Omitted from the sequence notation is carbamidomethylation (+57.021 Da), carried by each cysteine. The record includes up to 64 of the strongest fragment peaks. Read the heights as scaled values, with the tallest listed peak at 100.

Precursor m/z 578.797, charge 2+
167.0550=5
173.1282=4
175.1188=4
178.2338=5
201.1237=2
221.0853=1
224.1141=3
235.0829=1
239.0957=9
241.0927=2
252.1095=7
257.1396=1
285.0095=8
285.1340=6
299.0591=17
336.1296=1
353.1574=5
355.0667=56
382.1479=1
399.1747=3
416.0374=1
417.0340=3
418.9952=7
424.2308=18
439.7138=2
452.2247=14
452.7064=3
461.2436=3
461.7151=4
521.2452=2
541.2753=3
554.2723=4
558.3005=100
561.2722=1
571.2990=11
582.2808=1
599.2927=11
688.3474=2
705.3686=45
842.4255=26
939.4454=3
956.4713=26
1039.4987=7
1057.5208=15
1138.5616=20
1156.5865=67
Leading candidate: VTNHFPGTQR
How sure: 99%
Mods: none | Elemental formula: C50H77N17O15 | Theoretical neutral mass: 1155.5785 Da | Intensity explained: 71% | Bond coverage: 7 of 9 | Protein match: Uncharacterized protein LOC113492663 (LOC113492663, A0A7E5VCN3) | Location: 445-454 | Stretches of unproven order: G7-Q9
Ions assigned: a2 at 173.1282, y1 at 175.1188, b2 at 201.1237, internal NH-CO at 224.1141, internal NH at 252.1095, internal HF-CO at 257.1396, internal HF at 285.1340, internal TNH at 353.1574, internal NHF at 399.1747, a4 at 424.2308, b4 at 452.2247, y4 at 461.2436, y5-NH3 at 541.2753, y5 at 558.3005, a5 at 571.2990, b5 at 599.2927, y6-NH3 at 688.3474, y6 at 705.3686, y7 at 842.4255, y8-NH3 at 939.4454, y8 at 956.4713, y9-H2O at 1039.4987, y9 at 1057.5208, precursor at 1156.5865

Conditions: Species listed for the study: Spodoptera frugiperda and Trichoplusia ni. Proteins were cut into peptides with trypsin. Peaks come from MaxQuant's processed lists, in which most multiply charged fragments are given as 1+.